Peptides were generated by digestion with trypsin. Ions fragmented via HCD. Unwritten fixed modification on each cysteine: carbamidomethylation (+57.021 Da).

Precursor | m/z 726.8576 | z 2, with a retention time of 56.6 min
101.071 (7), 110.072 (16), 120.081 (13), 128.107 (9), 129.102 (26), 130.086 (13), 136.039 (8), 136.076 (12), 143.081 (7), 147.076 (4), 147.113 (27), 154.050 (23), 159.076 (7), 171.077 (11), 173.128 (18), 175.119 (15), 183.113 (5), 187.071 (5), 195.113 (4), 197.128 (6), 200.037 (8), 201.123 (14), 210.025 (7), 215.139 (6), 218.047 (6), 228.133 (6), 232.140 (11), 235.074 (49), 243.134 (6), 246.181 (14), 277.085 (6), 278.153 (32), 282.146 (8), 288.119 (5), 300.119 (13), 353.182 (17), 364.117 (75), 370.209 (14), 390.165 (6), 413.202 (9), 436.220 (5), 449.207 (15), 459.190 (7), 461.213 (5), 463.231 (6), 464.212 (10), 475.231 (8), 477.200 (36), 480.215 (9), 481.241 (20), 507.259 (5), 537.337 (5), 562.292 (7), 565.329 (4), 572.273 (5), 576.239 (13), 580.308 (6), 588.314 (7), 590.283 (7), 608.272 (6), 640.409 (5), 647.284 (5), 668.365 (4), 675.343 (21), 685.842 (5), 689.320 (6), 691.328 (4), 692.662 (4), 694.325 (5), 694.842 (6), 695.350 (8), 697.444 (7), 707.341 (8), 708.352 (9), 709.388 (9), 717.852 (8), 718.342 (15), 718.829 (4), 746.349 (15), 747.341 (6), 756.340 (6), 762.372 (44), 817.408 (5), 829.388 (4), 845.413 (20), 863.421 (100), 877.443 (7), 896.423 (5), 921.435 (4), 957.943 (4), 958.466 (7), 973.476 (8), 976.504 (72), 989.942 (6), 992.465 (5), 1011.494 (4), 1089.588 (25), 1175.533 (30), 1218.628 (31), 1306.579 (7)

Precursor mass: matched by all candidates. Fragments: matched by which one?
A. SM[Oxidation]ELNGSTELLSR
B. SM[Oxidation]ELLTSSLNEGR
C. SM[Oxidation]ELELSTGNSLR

Answer: B

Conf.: 0.90
Peak labels:
- y1, 175.119
- y2, 232.140
- y5, 588.314
- y6, 675.343
- y7, 762.372
- y8, 863.421
- y9, 976.504
- y10, 1089.588
- y11, 1218.628
- b2, 235.074
- b3, 364.117
- b4, 477.200
- b5, 590.283
- b6, 691.328
- y8-H2O, 845.413
- b2-CH4SO, 171.077
- b3-CH4SO, 300.119
- b4-CH4SO, 413.202
- b4-H2O, 459.190
- b5-H2O, 572.273
- a4, 449.207
- a5, 562.292
- prec-H2O²⁺, 717.852
- prec-NH3²⁺, 718.342
- int EG-CO, 159.076
- int SL-CO, 173.128
- int SL-H2O, 183.113
- int EG, 187.071
- int LT-H2O, 197.128
- int SL, 201.123
- int LT, 215.139
- int LN, 228.133
- int EL, 243.134
- int M[Oxidation]E, 277.085